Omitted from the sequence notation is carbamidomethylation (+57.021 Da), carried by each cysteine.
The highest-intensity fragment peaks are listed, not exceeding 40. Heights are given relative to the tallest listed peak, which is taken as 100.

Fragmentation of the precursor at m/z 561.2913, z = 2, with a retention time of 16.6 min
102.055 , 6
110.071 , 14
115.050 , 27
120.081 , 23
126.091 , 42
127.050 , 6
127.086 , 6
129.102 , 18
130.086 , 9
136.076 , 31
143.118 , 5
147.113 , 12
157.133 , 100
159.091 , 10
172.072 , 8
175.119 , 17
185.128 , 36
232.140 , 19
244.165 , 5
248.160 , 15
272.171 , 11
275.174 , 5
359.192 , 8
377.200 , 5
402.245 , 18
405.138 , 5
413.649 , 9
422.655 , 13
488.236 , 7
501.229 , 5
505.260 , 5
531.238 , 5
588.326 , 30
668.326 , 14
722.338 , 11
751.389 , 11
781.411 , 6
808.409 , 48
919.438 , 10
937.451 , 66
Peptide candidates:
- AIEGYWK(ac)GR, 0.99
PTMs: acetylation on K7
Chemical formula: C52H76N14O14
Precursor error: +1.3 ppm
Bonds covered: 7 of 8
Source protein: 5-methyltetrahydropteroyltriglutamate--homocysteine methyltransferase (metE, Q93J59)
Protein positions: 29-37
Protein's organism: Streptomyces coelicolor
Measured neutral mass: 1120.568 Da
Order not fixed by the main ion series: A1-I2
Fragment ions:
y1 +R	175.119
y2 +G	232.140
y3 +K(ac)	402.245
y4 +W	588.326
y5 +Y	751.389
y6 +G	808.409
y7 +E	937.451
b2 +AI	185.128
y7-H2O	919.438
a2	157.133
immonium E	102.055
immonium K(ac)-NH3	126.091
immonium Y	136.076
immonium K(ac)	143.118
immonium W	159.091

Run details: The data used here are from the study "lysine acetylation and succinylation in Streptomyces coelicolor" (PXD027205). The origin of the sample is Streptomyces coelicolor. Experimental condition: strain: M145; material: mycelium cells; medium: TSB with 50 mM glucose; time: log phase, 2 days. Cleavage enzyme: trypsin. Instrument = Q Exactive HF-X; fragmentation = HCD.